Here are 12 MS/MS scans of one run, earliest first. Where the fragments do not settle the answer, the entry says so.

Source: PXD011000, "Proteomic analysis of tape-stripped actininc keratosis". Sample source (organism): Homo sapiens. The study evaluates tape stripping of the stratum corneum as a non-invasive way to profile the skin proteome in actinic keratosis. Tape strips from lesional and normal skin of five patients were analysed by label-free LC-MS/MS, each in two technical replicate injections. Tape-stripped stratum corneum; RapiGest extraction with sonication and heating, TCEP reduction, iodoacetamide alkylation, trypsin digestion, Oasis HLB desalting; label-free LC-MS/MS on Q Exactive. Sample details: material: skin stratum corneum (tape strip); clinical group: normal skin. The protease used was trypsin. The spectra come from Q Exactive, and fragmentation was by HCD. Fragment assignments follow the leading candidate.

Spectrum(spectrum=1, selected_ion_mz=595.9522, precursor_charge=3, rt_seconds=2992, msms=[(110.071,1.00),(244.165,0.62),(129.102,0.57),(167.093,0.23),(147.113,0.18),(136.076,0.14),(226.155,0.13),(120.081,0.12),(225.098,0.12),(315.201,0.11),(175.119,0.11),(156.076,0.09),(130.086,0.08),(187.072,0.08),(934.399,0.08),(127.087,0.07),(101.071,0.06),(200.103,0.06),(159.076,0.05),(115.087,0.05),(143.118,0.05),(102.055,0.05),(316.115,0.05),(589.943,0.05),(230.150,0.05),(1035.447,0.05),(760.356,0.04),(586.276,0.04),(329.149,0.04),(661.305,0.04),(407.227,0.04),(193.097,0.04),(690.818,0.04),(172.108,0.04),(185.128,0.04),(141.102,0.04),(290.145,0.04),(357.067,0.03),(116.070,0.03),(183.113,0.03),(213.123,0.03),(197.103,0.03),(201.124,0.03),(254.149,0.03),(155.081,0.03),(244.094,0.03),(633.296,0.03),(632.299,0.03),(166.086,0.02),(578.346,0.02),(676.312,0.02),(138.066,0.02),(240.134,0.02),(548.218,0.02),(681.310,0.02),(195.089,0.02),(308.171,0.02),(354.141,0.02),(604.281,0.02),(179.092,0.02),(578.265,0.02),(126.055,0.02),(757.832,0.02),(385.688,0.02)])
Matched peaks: 110.07 immonium H, 244.17 y_2, 129.10 y_1-H2O, 147.11 y_1, 136.08 immonium Y, 226.16 y_2-H2O, 225.10 b_2, 130.09 y_1-NH3, 101.07 immonium Q, 200.10 int. QA, 102.06 immonium E, 589.94 parent-H2O^3, 661.31 b_5, 407.23 y_3, 172.11 int. QA-CO, 197.10 a_2, 548.22 b_4, 681.31 b_12-H2O^2, 308.17 int. H(+57.02)I, 354.14 b_3, 578.27 b_10^2
Candidate: HSEH(+57.02)IHTQAGSHYPK, probability 60% or HSEHIH(+57.02)TQAGSHYPK, probability 5% or anything else, probability 35%

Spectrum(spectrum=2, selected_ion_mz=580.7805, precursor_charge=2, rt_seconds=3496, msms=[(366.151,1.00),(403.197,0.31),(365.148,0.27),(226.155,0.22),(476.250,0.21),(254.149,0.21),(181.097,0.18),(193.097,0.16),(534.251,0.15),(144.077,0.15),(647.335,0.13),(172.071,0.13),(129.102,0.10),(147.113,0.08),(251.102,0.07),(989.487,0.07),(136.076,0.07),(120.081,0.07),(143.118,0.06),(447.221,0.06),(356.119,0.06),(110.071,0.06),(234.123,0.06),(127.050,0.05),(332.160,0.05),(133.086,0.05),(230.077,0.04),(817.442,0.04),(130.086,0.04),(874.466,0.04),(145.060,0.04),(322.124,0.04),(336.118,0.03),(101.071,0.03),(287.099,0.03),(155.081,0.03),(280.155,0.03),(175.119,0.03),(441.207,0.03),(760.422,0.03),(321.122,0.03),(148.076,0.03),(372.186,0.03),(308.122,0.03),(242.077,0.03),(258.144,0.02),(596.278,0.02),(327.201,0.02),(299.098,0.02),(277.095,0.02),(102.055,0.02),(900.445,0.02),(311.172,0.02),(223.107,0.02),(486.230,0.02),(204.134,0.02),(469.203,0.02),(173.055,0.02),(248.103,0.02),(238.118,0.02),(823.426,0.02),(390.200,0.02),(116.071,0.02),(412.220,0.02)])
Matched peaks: 144.08 a_1, 647.34 y_5, 172.07 b_1, 129.10 y_1-H2O, 147.11 y_1, 989.49 y_8, 130.09 y_1-NH3, 874.47 y_7, 287.10 b_2, 760.42 y_6, 372.19 y_3-H2O, 102.06 immonium E, 390.20 y_3
Candidate: (+57.02)-NDNLEKENK, probability 40% or anything else, probability 60%

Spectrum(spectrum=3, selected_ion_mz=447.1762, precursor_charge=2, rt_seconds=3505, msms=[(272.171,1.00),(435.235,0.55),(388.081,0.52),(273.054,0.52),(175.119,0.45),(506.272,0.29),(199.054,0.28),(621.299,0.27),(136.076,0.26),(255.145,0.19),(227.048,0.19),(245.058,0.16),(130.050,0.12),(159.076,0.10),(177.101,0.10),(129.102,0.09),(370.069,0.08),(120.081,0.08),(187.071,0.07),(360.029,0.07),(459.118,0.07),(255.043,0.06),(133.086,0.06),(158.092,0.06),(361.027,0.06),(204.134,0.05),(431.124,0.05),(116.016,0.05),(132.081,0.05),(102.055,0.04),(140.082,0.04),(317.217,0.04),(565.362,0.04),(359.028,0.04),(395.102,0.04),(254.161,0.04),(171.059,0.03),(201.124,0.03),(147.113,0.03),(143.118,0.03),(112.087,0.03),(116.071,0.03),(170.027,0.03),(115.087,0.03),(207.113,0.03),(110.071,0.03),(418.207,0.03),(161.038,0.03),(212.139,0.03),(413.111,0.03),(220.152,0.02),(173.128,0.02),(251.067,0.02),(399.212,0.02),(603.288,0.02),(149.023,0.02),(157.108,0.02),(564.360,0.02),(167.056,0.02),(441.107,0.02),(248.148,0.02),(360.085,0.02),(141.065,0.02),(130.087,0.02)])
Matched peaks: 272.17 y_2, 435.24 y_3, 388.08 b_3, 273.05 b_2, 175.12 y_1, 506.27 y_4, 621.30 y_5, 136.08 immonium Y, 255.15 y_2-NH3, 245.06 a_2, 159.08 int. DA-CO, 370.07 b_3-H2O, 187.07 int. DA, 459.12 b_4, 255.04 b_2-H2O, 158.09 y_1-NH3, 431.12 a_4, 116.02 a_1, 102.06 immonium E, 254.16 y_2-H2O, 112.09 immonium R-NH3, 418.21 y_3-NH3, 603.29 y_5-H2O, 157.11 y_1-H2O, 441.11 b_4-H2O, 360.09 a_3
Candidate: C(+39.99)EDAYPR, probability 75% or anything else, probability 25%

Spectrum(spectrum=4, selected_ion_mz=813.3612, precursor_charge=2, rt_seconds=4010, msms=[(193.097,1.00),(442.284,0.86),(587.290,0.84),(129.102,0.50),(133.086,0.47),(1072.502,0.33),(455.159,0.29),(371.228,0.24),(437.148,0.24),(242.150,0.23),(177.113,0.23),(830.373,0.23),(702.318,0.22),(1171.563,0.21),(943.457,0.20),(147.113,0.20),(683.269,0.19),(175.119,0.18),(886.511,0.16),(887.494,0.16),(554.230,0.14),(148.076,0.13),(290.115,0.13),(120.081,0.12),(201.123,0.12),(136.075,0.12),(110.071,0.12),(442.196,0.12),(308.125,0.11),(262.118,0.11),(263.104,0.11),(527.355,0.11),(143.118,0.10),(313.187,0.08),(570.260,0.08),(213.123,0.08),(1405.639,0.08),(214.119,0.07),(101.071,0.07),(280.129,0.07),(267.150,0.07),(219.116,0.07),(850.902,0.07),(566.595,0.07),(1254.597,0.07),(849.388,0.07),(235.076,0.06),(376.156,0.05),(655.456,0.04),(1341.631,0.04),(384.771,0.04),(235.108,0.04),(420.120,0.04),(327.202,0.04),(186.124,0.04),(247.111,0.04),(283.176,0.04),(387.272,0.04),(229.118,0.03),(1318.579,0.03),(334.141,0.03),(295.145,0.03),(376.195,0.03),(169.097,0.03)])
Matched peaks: 193.10 a_1, 587.29 y_5, 1072.50 y_9, 455.16 b_3, 437.15 b_3-H2O, 242.15 int. LQ, 830.37 y_7, 702.32 y_6, 1171.56 y_10, 943.46 y_8, 683.27 b_5, 175.12 y_1, 554.23 b_4, 290.12 b_2-H2O, 201.12 int. VE-CO, 136.08 immonium Y, 308.13 b_2, 570.26 y_5-NH3, 1405.64 y_12, 101.07 immonium Q, 280.13 a_2, 219.12 int. M(+15.99)V-CO, 235.08 int. SM(+15.99), 376.16 int. M(+15.99)VE, 1341.63 y_12-CH4SO, 247.11 int. M(+15.99)V, 229.12 int. VE, 334.14 int. SM(+15.99)V, 376.20 y_3
Candidate: (+57.02)-YSM(+15.99)VELQDPNSNR, probability 90%
Mass error: -4.5 ppm | Protein: Alpha-2-macroglobulin-like protein 1 (A2ML1, A8K2U0) | Taxon: Homo sapiens

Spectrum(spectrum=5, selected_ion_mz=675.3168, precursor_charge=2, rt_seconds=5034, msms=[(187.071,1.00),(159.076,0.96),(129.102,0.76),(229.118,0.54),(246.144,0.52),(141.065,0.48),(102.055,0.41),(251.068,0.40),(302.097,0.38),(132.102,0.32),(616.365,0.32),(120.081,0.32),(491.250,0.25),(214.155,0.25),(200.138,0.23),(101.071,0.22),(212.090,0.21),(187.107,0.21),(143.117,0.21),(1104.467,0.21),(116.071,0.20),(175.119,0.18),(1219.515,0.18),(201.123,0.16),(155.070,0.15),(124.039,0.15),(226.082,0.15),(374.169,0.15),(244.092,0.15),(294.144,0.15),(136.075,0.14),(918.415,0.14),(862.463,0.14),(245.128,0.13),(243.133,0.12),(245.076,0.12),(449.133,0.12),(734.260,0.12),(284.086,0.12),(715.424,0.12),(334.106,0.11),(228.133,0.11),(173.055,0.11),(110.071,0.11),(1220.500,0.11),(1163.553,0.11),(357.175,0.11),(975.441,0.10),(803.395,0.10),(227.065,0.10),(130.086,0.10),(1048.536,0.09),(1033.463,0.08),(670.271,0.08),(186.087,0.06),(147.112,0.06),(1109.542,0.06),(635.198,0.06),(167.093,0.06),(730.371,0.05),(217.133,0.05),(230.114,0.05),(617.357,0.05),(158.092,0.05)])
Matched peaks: 187.07 b_2, 159.08 a_2, 229.12 y_2-NH3, 246.14 y_2, 102.06 immonium E, 302.10 b_3, 132.10 y_1, 616.37 y_5, 1104.47 b_10, 862.46 y_7, 449.13 int. DGEM(+15.99), 734.26 b_7, 284.09 b_3-H2O, 715.42 y_6, 334.11 int. GEM(+15.99), 228.13 y_2-H2O, 1163.55 y_10, 357.18 y_3-H2O, 975.44 b_9, 1048.54 y_9, 635.20 b_6
Candidate: GEDGEM(+15.99)VKLENL, probability 99%
Mass error: +0.7 ppm | Protein: Caspase-14 (CASP14, P31944) | Taxon: Homo sapiens | Cleavage: one end was not made by the enzyme

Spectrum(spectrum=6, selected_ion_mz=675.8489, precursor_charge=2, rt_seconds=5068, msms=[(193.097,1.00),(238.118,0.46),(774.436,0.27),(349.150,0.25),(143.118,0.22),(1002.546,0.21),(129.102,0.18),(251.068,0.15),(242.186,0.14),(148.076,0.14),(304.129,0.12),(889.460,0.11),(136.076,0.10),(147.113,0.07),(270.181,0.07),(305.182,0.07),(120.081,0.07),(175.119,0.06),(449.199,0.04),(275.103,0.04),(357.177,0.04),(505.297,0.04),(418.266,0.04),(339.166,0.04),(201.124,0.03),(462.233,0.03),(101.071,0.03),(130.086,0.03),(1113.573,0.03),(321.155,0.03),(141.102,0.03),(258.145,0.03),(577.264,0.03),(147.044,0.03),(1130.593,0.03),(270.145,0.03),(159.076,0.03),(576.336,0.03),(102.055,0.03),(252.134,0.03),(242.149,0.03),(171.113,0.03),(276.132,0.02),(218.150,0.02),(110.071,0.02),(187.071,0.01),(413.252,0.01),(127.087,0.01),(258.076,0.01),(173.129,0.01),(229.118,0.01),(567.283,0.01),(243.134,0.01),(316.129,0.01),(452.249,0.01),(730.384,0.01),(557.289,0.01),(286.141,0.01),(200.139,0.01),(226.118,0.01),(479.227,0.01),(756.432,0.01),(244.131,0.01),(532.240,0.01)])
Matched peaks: 193.10 a_1, 774.44 y_8, 349.15 b_2, 1002.55 y_10, 129.10 y_1-H2O, 889.46 y_9, 136.08 immonium Y, 147.11 y_1, 305.18 y_3, 357.18 int. QLD, 505.30 y_5, 418.27 y_4, 201.12 y_2-NH3, 462.23 b_3, 101.07 immonium Q, 130.09 y_1-NH3, 1113.57 y_11-NH3, 321.16 a_2, 577.26 b_4, 1130.59 y_11, 270.15 int. PTA, 159.08 int. AS, 576.34 y_6, 252.13 int. PTA-H2O, 242.15 int. QL, 218.15 y_2, 229.12 int. LD, 557.29 y_11-NH3^2, 200.14 y_2-H2O, 756.43 y_8-H2O
Candidate: (+57.02)-YQLDPTASISAK, probability 90%
Mass error: +0.4 ppm | Protein: Non-selective voltage-gated ion channel VDAC2 (VDAC2, P45880) | Taxon: Homo sapiens

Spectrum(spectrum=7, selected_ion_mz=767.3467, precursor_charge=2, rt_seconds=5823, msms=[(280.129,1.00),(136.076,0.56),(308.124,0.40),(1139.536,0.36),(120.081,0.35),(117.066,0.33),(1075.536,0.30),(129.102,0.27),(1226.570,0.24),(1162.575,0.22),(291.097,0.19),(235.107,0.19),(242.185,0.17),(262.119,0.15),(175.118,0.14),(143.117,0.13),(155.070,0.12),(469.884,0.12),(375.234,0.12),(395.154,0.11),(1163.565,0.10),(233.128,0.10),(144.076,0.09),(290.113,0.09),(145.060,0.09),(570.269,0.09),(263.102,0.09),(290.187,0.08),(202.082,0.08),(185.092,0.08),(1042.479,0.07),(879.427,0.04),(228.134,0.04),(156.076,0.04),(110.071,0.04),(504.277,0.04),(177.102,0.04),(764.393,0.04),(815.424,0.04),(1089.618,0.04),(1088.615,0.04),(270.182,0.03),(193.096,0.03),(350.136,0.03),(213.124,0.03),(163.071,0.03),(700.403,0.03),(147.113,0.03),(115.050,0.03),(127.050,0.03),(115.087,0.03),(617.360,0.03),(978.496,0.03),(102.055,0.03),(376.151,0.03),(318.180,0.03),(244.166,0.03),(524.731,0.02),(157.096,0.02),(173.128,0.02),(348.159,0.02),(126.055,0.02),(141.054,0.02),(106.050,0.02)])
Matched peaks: 280.13 a_2, 136.08 immonium Y, 308.12 b_2, 1139.54 y_9, 117.07 a_1, 1075.54 y_9-CH4SO, 1226.57 y_10, 1162.58 y_10-CH4SO, 175.12 y_1, 375.23 y_3, 395.15 b_3, 290.11 b_2-H2O, 145.06 b_1, 570.27 y_9^2, 185.09 int. SP, 1042.48 y_8, 879.43 y_7, 504.28 y_4, 764.39 y_6, 815.42 y_7-CH4SO, 617.36 y_5, 102.06 immonium E, 376.15 int. PYD, 157.10 int. SP-CO
Candidate: (+57.02)-SYSPYDM(+15.99)LESIR, probability 80% or anything else, probability 20%

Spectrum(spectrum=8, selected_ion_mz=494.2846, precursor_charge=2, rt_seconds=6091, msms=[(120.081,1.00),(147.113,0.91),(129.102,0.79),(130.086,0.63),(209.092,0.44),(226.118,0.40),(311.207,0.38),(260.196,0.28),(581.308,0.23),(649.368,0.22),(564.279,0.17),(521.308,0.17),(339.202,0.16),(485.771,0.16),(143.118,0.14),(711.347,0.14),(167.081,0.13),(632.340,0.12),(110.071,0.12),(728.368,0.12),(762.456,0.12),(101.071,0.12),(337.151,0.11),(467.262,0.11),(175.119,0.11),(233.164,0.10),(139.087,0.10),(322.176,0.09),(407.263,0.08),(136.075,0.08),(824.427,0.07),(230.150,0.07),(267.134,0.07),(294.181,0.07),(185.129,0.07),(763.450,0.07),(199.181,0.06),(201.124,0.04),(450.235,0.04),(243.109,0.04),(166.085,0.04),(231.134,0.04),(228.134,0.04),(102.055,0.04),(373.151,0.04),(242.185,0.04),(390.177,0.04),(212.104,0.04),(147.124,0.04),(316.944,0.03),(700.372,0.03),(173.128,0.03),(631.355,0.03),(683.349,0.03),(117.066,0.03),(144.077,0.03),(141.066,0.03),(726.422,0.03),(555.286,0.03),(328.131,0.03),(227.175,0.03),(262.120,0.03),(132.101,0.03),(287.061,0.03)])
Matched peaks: 120.08 immonium F, 147.11 y_1, 129.10 y_1-H2O, 130.09 y_1-NH3, 209.09 b_2-NH3, 226.12 b_2, 311.21 a_3, 260.20 y_2, 581.31 b_5, 649.37 y_5, 564.28 b_5-NH3, 521.31 y_4, 339.20 b_3, 485.77 parent-NH3^2, 711.35 b_6-NH3, 632.34 y_5-NH3, 728.37 b_6, 762.46 y_6, 101.07 immonium Q, 467.26 b_4, 322.18 b_3-NH3, 407.26 y_3, 824.43 b_7-NH3, 450.24 b_4-NH3, 243.11 int. QN, 242.19 y_2-H2O, 390.18 int. QNF, 700.37 a_6, 262.12 int. NF
Candidate: KD(-18.01)LQNFLK, probability 90%
Mass error: -0.3 ppm | Protein: Protein S100-A9 (S100A9, P06702) | Taxon: Homo sapiens

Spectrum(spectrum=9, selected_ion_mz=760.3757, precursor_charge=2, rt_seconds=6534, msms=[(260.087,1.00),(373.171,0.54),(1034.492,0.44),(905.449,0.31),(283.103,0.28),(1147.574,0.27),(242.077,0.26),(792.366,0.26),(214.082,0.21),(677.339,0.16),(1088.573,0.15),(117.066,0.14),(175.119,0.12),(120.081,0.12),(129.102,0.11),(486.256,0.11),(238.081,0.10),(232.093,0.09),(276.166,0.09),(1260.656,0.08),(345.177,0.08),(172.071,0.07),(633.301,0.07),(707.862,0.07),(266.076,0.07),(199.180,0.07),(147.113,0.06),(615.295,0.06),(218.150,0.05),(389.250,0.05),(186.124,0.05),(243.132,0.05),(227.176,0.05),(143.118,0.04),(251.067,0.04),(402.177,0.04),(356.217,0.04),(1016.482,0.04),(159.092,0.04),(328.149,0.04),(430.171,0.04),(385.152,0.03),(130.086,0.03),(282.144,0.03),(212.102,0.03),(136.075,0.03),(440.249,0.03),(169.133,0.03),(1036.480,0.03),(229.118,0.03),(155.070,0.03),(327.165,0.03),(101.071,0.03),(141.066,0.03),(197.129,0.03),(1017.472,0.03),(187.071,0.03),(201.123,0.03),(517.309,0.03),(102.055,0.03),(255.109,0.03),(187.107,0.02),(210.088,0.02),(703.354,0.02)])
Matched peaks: 260.09 b_2, 373.17 b_3, 1034.49 y_8, 905.45 y_7, 1147.57 y_9, 242.08 b_2-H2O, 792.37 y_6, 677.34 y_5, 117.07 a_1, 175.12 y_1, 486.26 b_4, 232.09 a_2, 276.17 y_2, 1260.66 y_10, 345.18 a_3, 199.18 int. LL-CO, 615.30 b_5, 389.25 y_3, 243.13 int. LE, 227.18 int. LL, 402.18 int. C(+57.02)QL, 356.22 int. LLE, 1016.48 y_8-H2O, 229.12 int. DL, 101.07 immonium Q, 1017.47 y_8-NH3, 201.12 int. DL-CO, 517.31 y_4, 102.06 immonium E
Candidate: (+57.02)-SDLLELDC(+57.02)QLTR, probability 75% or anything else, probability 25%

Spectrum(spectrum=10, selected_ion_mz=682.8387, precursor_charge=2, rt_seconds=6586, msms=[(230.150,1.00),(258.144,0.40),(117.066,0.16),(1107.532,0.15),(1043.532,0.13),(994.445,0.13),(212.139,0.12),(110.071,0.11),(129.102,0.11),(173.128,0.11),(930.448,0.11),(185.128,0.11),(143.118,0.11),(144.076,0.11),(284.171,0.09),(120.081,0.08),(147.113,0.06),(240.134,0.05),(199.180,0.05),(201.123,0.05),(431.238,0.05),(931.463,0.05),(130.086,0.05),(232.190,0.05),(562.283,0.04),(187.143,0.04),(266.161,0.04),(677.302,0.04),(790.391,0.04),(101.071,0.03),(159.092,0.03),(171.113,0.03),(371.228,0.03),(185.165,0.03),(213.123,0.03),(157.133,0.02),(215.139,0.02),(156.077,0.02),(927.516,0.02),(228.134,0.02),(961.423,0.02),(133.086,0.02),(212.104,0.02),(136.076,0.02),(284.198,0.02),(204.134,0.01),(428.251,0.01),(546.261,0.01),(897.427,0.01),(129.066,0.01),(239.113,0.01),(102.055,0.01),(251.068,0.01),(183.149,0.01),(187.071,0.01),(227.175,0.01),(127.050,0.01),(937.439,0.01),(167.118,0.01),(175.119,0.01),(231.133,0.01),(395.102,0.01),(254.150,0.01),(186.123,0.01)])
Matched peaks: 230.15 a_2, 258.14 b_2, 117.07 a_1, 1107.53 y_9, 1043.53 y_9-CH4SO, 994.45 y_8, 110.07 immonium H, 129.10 y_1-H2O, 930.45 y_8-CH4SO, 143.12 int. IG-CO, 284.17 y_2, 120.08 immonium F, 147.11 y_1, 240.13 b_2-H2O, 199.18 int. II-CO, 431.24 y_3, 130.09 y_1-NH3, 562.28 y_4, 266.16 y_2-H2O, 677.30 y_5, 790.39 y_6, 171.11 int. IG, 371.23 b_3, 284.20 int. IIG, 428.25 b_4, 227.18 int. II
Candidate: (+57.02)-SIIGM(+15.99)IDMFHK, probability 70% or anything else, probability 30%

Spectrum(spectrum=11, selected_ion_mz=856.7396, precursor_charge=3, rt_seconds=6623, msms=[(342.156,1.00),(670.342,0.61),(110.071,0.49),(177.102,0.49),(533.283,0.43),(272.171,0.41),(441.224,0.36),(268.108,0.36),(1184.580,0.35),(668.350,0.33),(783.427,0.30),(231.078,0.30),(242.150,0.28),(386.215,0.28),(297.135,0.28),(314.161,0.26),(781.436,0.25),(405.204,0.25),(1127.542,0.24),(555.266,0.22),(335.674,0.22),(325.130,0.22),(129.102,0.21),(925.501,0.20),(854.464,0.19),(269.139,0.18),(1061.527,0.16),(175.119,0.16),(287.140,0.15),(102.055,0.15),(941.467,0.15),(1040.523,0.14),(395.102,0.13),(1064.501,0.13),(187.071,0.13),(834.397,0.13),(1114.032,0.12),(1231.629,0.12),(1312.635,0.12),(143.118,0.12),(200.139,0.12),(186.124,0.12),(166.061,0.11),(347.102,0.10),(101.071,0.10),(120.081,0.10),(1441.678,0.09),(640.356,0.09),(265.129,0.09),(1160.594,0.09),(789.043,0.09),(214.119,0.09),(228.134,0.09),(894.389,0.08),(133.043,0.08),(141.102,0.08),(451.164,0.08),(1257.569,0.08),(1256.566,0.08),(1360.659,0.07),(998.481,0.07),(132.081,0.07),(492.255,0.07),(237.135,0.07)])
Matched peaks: 342.16 b_2, 670.34 y_5, 110.07 immonium H, 177.10 a_1, 533.28 y_4, 272.17 y_2, 441.22 b_3, 1184.58 y_11, 668.35 b_5, 783.43 y_6, 386.22 y_3, 314.16 a_2, 781.44 b_6, 555.27 b_4, 335.67 y_5^2, 925.50 y_8, 854.46 y_7, 175.12 y_1, 102.06 immonium E, 941.47 b_7, 1040.52 y_9, 1064.50 y_19^2, 187.07 int. GE, 1114.03 y_20^2, 1312.64 y_12, 200.14 int. NL-CO, 186.12 int. VN-CO, 347.10 int. C(+57.02)GE, 101.07 immonium Q, 120.08 immonium F, 640.36 a_5, 214.12 int. VN, 228.13 int. NL, 894.39 y_16^2, 133.04 immonium C(cam), 1257.57 b_10 iso1, 1256.57 b_10, 998.48 b_8, 237.14 int. HV
Candidate: (+57.02)-FHVNLLC(+57.02)GEEQGSDAALHFNPR, probability 60% or FH(+57.02)VNLLC(+57.02)GEEQGSDAALHFNPR, probability 10% or anything else, probability 30%

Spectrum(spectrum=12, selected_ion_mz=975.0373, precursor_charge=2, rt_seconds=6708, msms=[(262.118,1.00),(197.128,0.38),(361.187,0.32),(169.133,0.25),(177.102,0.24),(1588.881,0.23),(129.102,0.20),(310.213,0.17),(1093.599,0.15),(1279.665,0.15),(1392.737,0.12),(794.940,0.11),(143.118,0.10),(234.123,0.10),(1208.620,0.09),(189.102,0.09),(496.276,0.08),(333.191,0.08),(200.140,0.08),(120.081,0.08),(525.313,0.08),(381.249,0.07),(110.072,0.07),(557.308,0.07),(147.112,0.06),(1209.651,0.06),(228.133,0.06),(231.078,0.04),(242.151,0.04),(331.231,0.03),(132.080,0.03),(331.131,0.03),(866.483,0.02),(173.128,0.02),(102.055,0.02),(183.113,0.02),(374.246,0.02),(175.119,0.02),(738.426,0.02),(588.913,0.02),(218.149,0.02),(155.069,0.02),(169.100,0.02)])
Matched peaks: 262.12 b_2, 197.13 int. VP, 361.19 b_3, 169.13 int. VP-CO, 177.10 a_1, 1588.88 y_16, 129.10 y_1-H2O, 310.21 int. PVI, 1093.60 y_11, 1279.67 y_13, 1392.74 y_14, 794.94 y_16^2, 234.12 a_2, 1208.62 y_12, 496.28 int. PVIAD, 333.19 a_3, 200.14 y_2-H2O, 120.08 immonium F, 525.31 y_5, 381.25 int. PVIA, 110.07 immonium H, 557.31 b_5, 147.11 y_1, 228.13 int. GGI, 242.15 int. IQ, 331.23 y_3, 866.48 y_8, 738.43 y_7, 218.15 y_2
Candidate: (+57.02)-FGVPVIADGGIQNVGHIAK, probability 70% or anything else, probability 30%